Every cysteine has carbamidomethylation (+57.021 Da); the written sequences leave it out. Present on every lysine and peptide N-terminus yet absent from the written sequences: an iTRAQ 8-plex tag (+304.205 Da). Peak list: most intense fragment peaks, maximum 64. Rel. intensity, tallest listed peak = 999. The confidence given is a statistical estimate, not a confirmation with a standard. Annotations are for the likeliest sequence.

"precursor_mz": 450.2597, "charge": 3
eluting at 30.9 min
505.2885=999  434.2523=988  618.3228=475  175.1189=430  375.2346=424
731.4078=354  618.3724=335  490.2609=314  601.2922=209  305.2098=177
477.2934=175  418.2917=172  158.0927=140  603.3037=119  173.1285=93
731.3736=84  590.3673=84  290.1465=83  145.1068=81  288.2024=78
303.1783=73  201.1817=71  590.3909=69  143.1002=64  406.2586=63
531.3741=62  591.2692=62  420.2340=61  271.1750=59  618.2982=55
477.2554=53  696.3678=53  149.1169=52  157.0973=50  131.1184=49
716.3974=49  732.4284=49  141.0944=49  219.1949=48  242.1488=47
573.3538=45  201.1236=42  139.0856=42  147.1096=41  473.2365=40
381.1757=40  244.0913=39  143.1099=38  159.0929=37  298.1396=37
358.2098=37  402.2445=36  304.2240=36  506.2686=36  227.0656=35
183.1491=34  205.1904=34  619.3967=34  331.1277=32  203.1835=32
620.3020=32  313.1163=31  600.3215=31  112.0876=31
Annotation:
y1 +R: 175.1189
y2 +I: 288.2024
y3 +S: 375.2346
y4 +D: 490.2609
y5 +Q: 618.3228
y6 +L: 731.4078
b1 +E: 434.2523
b2 +A: 505.2885
b3 +I: 618.3724
y1-NH3: 158.0927
y2-NH3: 271.1750
y3-NH3: 358.2098
y4-NH3: 473.2365
y5-H2O: 600.3215
y5-NH3: 601.2922
a1: 406.2586
a2: 477.2934
a3: 590.3909
int. SI-CO: 173.1285
int. SI: 201.1236
int. LQ: 242.1488
int. QD: 244.0913
imm. R-NH3: 112.0876
tag ion: 305.2098
Match: EAILQDSIR
Certainty: firm
Mods: only the fixed ones
Formula: C51[13C]7H101N16[15N]O19
Theoretical neutral mass: 1347.7665 Da
Precursor error: -6.8 ppm
Cleavages seen: 8 of 8
Measured neutral mass: 1347.757 Da

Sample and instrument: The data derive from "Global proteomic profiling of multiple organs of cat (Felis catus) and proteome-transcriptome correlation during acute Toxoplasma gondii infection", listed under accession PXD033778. The biological material was derived from Felis catus. Recorded for this sample: time: 7 days post-infection. Enzyme used for proteolysis: trypsin. These spectra were measured on TripleTOF 5600.